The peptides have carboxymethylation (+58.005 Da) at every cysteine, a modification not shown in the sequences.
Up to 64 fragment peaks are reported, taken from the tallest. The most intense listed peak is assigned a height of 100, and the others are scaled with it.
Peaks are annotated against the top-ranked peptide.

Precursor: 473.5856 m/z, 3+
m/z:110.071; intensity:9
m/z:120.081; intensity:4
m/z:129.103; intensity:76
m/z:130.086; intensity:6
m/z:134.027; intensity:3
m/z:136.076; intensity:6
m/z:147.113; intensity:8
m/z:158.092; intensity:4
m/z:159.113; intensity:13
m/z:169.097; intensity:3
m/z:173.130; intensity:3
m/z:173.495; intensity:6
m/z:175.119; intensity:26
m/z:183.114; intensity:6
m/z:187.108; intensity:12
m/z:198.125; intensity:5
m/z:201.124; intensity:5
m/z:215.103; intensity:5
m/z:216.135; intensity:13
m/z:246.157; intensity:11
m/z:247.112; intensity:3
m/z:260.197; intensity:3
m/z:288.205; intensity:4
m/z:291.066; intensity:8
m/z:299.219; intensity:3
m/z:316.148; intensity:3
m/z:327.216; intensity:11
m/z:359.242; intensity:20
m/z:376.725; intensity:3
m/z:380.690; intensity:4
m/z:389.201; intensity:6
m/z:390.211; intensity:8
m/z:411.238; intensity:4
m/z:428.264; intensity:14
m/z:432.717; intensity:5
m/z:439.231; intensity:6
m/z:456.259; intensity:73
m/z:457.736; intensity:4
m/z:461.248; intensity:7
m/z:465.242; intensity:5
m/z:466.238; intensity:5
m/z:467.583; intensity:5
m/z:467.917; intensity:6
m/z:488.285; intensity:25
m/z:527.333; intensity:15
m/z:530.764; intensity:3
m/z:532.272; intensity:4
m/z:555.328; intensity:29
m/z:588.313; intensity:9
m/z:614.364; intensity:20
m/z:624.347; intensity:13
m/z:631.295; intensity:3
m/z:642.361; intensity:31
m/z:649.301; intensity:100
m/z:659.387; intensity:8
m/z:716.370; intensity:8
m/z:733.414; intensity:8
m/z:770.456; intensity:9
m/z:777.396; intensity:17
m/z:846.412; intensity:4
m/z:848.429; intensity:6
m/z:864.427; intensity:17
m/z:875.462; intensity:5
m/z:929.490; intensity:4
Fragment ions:
* 175.119 = y1
* 246.157 = y2
* 359.242 = y3
* 488.285 = y4
* 649.301 = y5
* 777.396 = y6
* 389.201 = y6++
* 864.427 = y7
* 432.717 = y7++
* 327.216 = b3
* 456.259 = b4
* 555.328 = b5
* 642.361 = b6
* 770.456 = b7
* 466.238 = b8++
* 530.764 = b9++
* 158.092 = y1-NH3
* 631.295 = y5-H2O
* 316.148 = y5-H2O++
* 380.690 = y6-NH3++
* 846.412 = y7-H2O
* 439.231 = b4-NH3
* 624.347 = b6-H2O
* 376.725 = b7-H2O++
* 299.219 = a3
* 428.264 = a4
* 527.333 = a5
* 614.364 = a6
* 467.583 = precursor-H2O+++
* 467.917 = precursor-NH3+++
* 159.113 = int(VS-CO)
* 169.097 = int(VS-H2O)
* 187.108 = int(VS)
* 198.125 = int(SK-H2O)
* 216.135 = int(SK)
* 291.066 = int(CE)
Peptide call: RGLEVSKCEIAR [confident]
Modified residues: only the fixed ones | Molecular formula: C58H103N19O20S | Calculated mass: 1417.7347 Da | Explained intensity: 70% | Backbone bonds with an ion: 9 of 11 | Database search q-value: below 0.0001 | Organism: Homo sapiens | Measured neutral mass: 1417.735 Da | Residues the ladder does not order: R1-L3

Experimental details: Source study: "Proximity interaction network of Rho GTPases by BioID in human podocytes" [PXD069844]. Sample source (organism): Homo sapiens. Recorded for this sample: material: immortalized podocytes, streptavidin pulldown; treatment: BioID bait Cdc42; genotype: wild type. Digestion protease: trypsin. Instrument for these spectra: Orbitrap Fusion.